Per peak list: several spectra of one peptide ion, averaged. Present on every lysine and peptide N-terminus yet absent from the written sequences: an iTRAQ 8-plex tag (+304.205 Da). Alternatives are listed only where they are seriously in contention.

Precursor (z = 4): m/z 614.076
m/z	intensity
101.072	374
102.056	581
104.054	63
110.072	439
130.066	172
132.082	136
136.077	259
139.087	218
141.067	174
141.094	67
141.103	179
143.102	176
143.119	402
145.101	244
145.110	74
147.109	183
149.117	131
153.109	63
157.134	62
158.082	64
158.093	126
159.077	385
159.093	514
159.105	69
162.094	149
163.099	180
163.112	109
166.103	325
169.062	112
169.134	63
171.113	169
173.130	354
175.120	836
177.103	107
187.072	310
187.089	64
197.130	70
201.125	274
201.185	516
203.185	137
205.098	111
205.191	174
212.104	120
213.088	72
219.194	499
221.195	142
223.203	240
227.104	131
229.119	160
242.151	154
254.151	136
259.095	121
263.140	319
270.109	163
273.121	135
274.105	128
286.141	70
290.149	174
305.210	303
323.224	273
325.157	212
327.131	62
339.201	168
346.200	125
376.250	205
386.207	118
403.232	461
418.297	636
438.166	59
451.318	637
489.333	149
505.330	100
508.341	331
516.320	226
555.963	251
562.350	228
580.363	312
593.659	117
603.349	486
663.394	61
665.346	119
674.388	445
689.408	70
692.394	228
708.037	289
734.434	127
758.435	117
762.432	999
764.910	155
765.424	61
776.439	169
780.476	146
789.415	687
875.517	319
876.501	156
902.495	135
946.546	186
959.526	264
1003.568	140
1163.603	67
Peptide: LSGEALQGTEGFGIDASILDR (very strong)
Intensity explained: 36% | Protein: Uridylate kinase (pyrH, P0A7E9) | Organism: Escherichia coli
Annotated peaks: {"imm(Q)": 101.072, "imm(E)": 102.056, "y1-NH3+": 158.093, "y1+": 175.120, "y2-NH3+": 273.121, "internal SGE": 274.105, "internal GID": 286.141, "y2+": 290.149, "tag ion": 305.210, "y3-NH3+": 386.207, "y3+": 403.232, "b1+": 418.297, "b2+": 505.330, "y4+": 516.320, "b3+": 562.350, "y5+": 603.349, "y6+": 674.388, "a5+": 734.434, "b5+": 762.432, "y7+": 789.415, "b6+": 875.517, "y8+": 902.495, "y9+": 959.526, "b7+": 1003.568, "y11+": 1163.603}

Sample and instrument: The sample material stems from Escherichia coli. Fragmentation was done with HCD.